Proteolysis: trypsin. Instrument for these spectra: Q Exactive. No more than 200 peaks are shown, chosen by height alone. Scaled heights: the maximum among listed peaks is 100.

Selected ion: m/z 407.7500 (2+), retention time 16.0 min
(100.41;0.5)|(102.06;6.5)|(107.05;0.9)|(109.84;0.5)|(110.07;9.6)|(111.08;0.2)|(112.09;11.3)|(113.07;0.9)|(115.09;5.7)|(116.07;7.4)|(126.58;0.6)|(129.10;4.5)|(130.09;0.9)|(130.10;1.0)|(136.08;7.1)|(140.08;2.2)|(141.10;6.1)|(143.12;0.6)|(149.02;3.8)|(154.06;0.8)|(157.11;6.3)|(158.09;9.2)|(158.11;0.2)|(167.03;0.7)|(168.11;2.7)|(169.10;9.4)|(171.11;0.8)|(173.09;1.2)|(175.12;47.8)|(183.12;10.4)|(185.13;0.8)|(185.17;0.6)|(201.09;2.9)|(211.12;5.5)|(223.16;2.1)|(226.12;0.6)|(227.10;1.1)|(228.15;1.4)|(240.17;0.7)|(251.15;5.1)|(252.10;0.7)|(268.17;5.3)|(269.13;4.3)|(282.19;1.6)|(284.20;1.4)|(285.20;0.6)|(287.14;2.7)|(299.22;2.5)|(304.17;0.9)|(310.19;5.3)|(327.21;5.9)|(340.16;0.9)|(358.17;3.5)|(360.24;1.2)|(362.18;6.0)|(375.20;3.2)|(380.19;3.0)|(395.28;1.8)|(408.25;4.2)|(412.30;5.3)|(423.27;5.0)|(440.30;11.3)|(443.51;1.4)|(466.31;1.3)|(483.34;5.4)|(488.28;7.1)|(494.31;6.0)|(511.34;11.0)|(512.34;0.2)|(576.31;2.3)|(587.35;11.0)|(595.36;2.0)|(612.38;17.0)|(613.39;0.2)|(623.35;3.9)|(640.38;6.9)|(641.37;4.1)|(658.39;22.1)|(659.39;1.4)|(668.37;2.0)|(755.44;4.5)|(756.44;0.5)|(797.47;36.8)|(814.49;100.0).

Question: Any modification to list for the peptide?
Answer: None to report.

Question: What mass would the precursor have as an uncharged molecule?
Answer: That works out to 813.485 Da: (m/z − 1.00728) × 2.

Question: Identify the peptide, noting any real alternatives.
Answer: RAVIAER
Confidence in the match: very high

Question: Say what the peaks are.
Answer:
  102.06 imm. E
  112.09 imm. R-17
  157.11 y1-18
  158.09 y1-17
  158.11 y1-18 iso1
  175.12 y1
  211.12 b2-17
  228.15 b2
  284.20 int AVI
  287.14 y2-17
  299.22 a3
  304.17 y2
  310.19 b3-17
  327.21 b3
  358.17 y3-17
  375.20 y3
  412.30 a4
  423.27 b4-17
  440.30 b4
  483.34 a5
  488.28 y4
  494.31 b5-17
  511.34 b5
  512.34 b5 iso1
  587.35 y5
  612.38 a6
  613.39 a6 iso1
  623.35 b6-17
  640.38 b6
  658.39 y6
  659.39 y6 iso1
  814.49 prec

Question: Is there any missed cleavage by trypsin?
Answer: 1: after R1.

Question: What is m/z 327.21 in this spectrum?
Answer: m/z 327.21 = b3; the first 3 residues (RAV), charge 1+.

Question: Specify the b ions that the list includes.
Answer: b2, b3, b4, b5 and b6.

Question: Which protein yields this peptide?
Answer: Ion-translocating oxidoreductase complex subunit C (rnfC, A0A0B7GX01, Treponema phagedenis), residues 438 to 444.